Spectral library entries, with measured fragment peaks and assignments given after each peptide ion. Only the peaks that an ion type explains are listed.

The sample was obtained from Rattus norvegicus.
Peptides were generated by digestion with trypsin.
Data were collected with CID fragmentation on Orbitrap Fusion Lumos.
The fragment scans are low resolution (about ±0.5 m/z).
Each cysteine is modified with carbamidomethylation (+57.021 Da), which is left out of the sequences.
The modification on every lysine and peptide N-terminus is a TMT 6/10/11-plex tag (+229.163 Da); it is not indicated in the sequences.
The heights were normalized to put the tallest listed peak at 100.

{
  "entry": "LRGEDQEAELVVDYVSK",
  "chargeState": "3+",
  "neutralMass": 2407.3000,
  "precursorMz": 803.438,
  "mz": [376.27, 400.92, 463.32, 464.43, 562.40, 563.32, 629.46, 685.91, 725.49, 726.45, 735.65, 782.53, 785.23, 840.51, 841.54, 842.68, 924.22, 939.55, 940.54, 973.83, 1017.01, 1038.61],
  "intensity": [12.1, 9.8, 46.2, 5.5, 29.5, 8.2, 29.1, 32.8, 29.1, 9.1, 87.3, 14.0, 63.2, 32.4, 10.3, 100.0, 63.9, 32.2, 12.4, 88.1, 15.0, 7.5],
  "annotation": ["y1", "b5 2+", "y2", "y2 iso1", "y3", "y3 iso1", "b9 2+", "b10 2+", "y4", "y4 iso1", "b11 2+", "b5-H2O", "b12 2+", "y5", "y5 iso1", "b13 2+", "b14 2+", "y6", "y6 iso1", "b15 2+", "b16 2+", "y7"]
}
Confidence: 99%

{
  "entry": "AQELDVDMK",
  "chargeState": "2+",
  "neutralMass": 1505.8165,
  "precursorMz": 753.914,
  "mz": [301.22, 376.29, 429.30, 507.31, 508.33, 530.36, 558.27, 622.33, 654.31, 671.35, 721.38, 745.07, 786.43, 787.41, 836.47, 885.49, 949.55, 1000.54, 1078.66, 1131.53, 1206.69],
  "intensity": [5.0, 8.8, 8.7, 92.1, 6.6, 5.0, 21.1, 15.9, 11.6, 12.6, 49.1, 27.1, 54.2, 9.1, 15.1, 8.5, 18.7, 100.0, 8.7, 7.9, 8.2],
  "annotation": ["b1", "y1", "b2", "y2", "y2 iso1", "a3", "b3", "y3", "b4-NH3", "b4", "y4", "precursor-H2O 2+", "b5", "b5 iso1", "y5", "b6", "y6", "b7", "y7", "b8", "y8"]
}
Confidence: 99%

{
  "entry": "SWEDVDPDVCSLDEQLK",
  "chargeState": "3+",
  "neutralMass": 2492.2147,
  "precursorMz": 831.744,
  "mz": [376.28, 489.31, 531.54, 611.33, 617.40, 636.96, 746.44, 760.50, 766.94, 808.12, 846.45, 847.45, 861.53, 862.46, 961.48, 962.44, 1044.50, 1059.82, 1173.58, 1221.62, 1272.69, 1273.63, 1432.71],
  "intensity": [26.2, 18.3, 3.4, 7.5, 11.6, 12.6, 6.9, 3.4, 14.9, 20.0, 22.3, 7.2, 15.1, 5.1, 19.0, 8.5, 3.4, 100.0, 4.4, 5.9, 21.4, 10.1, 3.9],
  "annotation": ["y1", "y2", "y7 2+", "y8 2+", "y3", "b9 2+", "y4", "b11 2+", "y11 2+", "b12-H2O 2+", "b5", "b5 iso1", "y5", "y5 iso1", "b6", "b6 iso1", "y7-NH3", "b16 2+", "b8", "y8", "b9", "b9 iso1", "b10"]
}
Confidence: 99%

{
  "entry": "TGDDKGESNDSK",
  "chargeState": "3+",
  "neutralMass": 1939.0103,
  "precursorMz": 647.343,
  "mz": [376.25, 463.31, 464.26, 503.22, 516.86, 578.30, 581.41, 618.28, 619.24, 624.82, 641.46, 661.94, 681.95, 719.48, 739.29, 779.43, 805.48],
  "intensity": [7.4, 80.6, 7.7, 45.4, 6.7, 7.1, 38.5, 58.7, 8.0, 11.4, 51.7, 100.0, 7.8, 70.5, 96.2, 16.5, 15.8],
  "annotation": ["y1", "y2", "y2 iso1", "b3", "b6 2+", "y3", "b7 2+", "b4", "b4 iso1", "b8 2+", "precursor-H2O 3+", "y8 2+", "b9 2+", "y9 2+", "b10 2+", "y5", "y11 2+"]
}
Confidence: 99%

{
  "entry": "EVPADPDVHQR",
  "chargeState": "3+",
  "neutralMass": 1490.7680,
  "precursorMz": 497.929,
  "mz": [303.14, 359.16, 376.29, 433.80, 458.28, 539.29, 595.35, 626.32, 654.34, 659.54, 741.42, 742.38, 751.35, 838.41, 953.45],
  "intensity": [3.1, 2.8, 100.0, 5.3, 10.5, 5.4, 2.8, 4.1, 2.8, 2.4, 45.2, 11.8, 6.6, 5.3, 3.3],
  "annotation": ["y2", "b1", "y6 2+", "y7 2+", "b2", "y4", "b9 2+", "b4", "y5", "b10 2+", "b5", "b5 iso1", "y6", "b6", "b7"]
}
Confidence: 99%